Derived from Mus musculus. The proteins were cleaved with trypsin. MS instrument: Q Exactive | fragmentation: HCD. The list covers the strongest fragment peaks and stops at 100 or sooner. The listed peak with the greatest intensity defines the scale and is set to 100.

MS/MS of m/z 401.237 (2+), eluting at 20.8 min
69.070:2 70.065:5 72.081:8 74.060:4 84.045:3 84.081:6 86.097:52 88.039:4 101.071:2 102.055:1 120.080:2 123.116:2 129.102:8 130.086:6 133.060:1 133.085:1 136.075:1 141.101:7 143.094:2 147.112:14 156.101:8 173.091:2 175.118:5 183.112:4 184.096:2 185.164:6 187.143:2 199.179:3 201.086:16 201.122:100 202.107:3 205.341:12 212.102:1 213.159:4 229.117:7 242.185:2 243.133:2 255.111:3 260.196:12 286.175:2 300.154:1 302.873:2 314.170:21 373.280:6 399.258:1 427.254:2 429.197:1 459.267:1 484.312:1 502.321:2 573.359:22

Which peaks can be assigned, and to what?
y1 +K 147.112, y2 +I 260.196, y3 +I 373.280, y4 +E 502.321, y5 +A 573.359, b2 +DI 229.117, b3 +A 300.154, b4 +E 429.197, y1-H2O 129.102, y1-NH3 130.086, y2-H2O 242.185, y4-H2O 484.312, a1 88.039, a2 201.122, internal-AE-CO 173.091, internal-AE 201.086, internal-EI 243.133, internal-IAE 314.170, internal-IAEI 427.254, E-H2O immonium 84.045, K-NH3 immonium 84.081, L/I immonium 86.097, E immonium 102.055

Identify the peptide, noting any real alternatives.
DIAEIIK - 98%

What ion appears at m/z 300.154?
At m/z 300.154: b3, corresponding to the first 3 residues (DIA), charge 1+.

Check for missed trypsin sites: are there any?
No.

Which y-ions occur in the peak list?
y1, y2, y3, y4 and y5.